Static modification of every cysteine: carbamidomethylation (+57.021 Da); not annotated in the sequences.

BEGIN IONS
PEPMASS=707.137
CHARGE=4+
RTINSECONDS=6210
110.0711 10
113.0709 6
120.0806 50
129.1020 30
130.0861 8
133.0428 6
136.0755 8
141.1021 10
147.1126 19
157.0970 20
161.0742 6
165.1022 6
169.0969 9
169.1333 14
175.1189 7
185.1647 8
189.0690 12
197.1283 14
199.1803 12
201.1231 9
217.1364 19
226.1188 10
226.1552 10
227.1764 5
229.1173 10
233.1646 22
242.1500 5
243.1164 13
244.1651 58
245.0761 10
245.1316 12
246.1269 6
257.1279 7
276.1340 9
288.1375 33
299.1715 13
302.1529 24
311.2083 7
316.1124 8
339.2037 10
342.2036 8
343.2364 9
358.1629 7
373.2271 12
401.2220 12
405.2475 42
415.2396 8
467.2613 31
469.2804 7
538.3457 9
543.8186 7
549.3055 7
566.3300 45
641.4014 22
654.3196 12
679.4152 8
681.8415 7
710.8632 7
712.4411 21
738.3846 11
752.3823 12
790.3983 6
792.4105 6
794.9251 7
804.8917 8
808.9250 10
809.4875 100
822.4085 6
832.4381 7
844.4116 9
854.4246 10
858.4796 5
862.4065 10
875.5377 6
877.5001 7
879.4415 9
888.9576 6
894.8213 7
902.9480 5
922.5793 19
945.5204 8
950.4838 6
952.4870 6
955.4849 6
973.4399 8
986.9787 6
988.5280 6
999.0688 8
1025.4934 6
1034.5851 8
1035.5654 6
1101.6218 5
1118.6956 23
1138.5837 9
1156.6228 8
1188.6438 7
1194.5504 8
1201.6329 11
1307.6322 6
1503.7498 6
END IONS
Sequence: VGMLLDEASGVNKHQQPVLPAGLQVPK
Conf.: firm, 99%
Other candidates: nothing close
PTMs: none
Intensity explained: 54%
From protein: Exosome complex component 10 (Exosc10, P56960)
Species: Mus musculus
Order not shown by the fragments: V1-G2, D6-E7, S9-V11, N12-Q15, G22-Q24
Fragment ions:
y1: 147.1126
y2: 244.1651
y3: 343.2364
y6: 641.4014
y7: 712.4411
y8: 809.4875
y8++: 405.2475
y9: 922.5793
y11: 1118.6956
y16++: 877.5001
y19++: 999.0688
y20++: 1034.5851
y22++: 1156.6228
b2: 157.0970
b3: 288.1375
b4: 401.2220
b15++: 790.3983
b16++: 854.4246
b17++: 902.9480
b18++: 952.4870
y1-NH3: 130.0861
y2-H2O: 226.1552
a2: 129.1020
a4: 373.2271
int(PAG): 226.1188
int(AGL): 242.1500
int(GLQ): 299.1715
int(GML): 302.1529
int(DEA): 316.1124
int(LPAG): 339.2037
int(LLD): 342.2036
int(LDE): 358.1629
int(GMLL): 415.2396
int(PAGLQ): 467.2613
int(PAGLQV): 566.3300
H immonium: 110.0711

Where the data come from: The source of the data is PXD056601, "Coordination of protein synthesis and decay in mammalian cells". Organism(s): Mus musculus. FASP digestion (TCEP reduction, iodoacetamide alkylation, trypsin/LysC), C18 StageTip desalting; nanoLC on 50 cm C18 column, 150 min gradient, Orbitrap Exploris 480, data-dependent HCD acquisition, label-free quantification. For digestion, trypsin was used. Instrument: Orbitrap Exploris 480 (fragmentation by HCD).